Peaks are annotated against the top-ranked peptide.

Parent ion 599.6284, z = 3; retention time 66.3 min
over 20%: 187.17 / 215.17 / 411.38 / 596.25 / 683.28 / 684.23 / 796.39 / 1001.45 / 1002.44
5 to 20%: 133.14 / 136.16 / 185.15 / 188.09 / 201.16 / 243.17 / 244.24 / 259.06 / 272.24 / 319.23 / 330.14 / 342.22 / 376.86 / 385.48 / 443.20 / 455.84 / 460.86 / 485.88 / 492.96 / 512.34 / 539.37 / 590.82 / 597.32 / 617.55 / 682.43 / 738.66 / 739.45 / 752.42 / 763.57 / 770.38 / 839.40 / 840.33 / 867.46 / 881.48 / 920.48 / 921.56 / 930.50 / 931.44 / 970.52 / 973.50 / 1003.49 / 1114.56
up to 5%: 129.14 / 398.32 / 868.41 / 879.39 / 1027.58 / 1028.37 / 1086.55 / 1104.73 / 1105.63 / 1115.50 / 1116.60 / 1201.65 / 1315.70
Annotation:
319.23	y3 +GSR
539.37	y5 +GY
596.25	y6 +G
683.28	y7 +S
796.39	y8 +I
867.46	y9 +A
1027.58	y10 +C[+57.0215]
512.34	b4
770.38	b8
930.50	b9 +C[+57.0215]
1001.45	b10 +A
1201.65	b12 +IS
1315.70	b14 +GG
752.42	b8-H2O
342.22	b7^2 or y7^2
136.16	immonium Y
597.32	y6 isotope
684.23	y7 isotope
868.41	y9 isotope
931.44	b9 isotope
1002.44	b10 isotope
Likeliest peptide: [+42.0106]-RISIGGGSC[+57.0215]AISGGYGSR
Confidence: speculative

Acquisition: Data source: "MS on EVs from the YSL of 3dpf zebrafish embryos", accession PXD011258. Sample: Danio rerio. Experimental condition: material: extracellular vesicles. Digestion enzyme: trypsin. Instrument and fragmentation method: LTQ Orbitrap, HCD. MS2 resolution: low (0.5 m/z tolerance).